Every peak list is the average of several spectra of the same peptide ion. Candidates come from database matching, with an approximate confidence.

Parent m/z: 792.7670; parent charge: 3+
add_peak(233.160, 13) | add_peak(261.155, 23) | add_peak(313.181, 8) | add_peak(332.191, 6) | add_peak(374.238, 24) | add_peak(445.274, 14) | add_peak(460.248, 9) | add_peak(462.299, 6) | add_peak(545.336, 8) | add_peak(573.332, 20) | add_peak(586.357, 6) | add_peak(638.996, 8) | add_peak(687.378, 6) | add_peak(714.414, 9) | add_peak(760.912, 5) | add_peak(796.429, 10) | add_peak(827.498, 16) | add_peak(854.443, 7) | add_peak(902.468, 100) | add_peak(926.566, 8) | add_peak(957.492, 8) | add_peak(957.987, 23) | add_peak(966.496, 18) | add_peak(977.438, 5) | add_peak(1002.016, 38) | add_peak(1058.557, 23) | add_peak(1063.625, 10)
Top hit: LFLAQPDAFYFHVLQQGLLR (confidence 99%)
PTMs: none | Chemical formula: C115H170N28O27 | Bond coverage: 12 of 19
Ion assignments:
add_peak(233.160, 13) a2 | add_peak(261.155, 23) b2 | add_peak(313.181, 8) int(LAQ) | add_peak(332.191, 6) int(FLA) | add_peak(374.238, 24) b3 | add_peak(445.274, 14) b4 | add_peak(460.248, 9) int(FLAQ) | add_peak(462.299, 6) unassigned | add_peak(545.336, 8) a5 | add_peak(573.332, 20) b5 | add_peak(586.357, 6) y5 | add_peak(638.996, 8) unassigned | add_peak(687.378, 6) y11^2+ | add_peak(714.414, 9) y6 | add_peak(760.912, 5) y12^2+ | add_peak(796.429, 10) y13^2+ | add_peak(827.498, 16) y7 | add_peak(854.443, 7) unassigned | add_peak(902.468, 100) y15^2+ | add_peak(926.566, 8) y8 | add_peak(957.492, 8) y16-18^2+ | add_peak(957.987, 23) y16-17^2+ | add_peak(966.496, 18) y16^2+ | add_peak(977.438, 5) unassigned | add_peak(1002.016, 38) y17^2+ | add_peak(1058.557, 23) y18^2+ | add_peak(1063.625, 10) y9

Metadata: Species: Zea mays. Fragmentation mode: CID.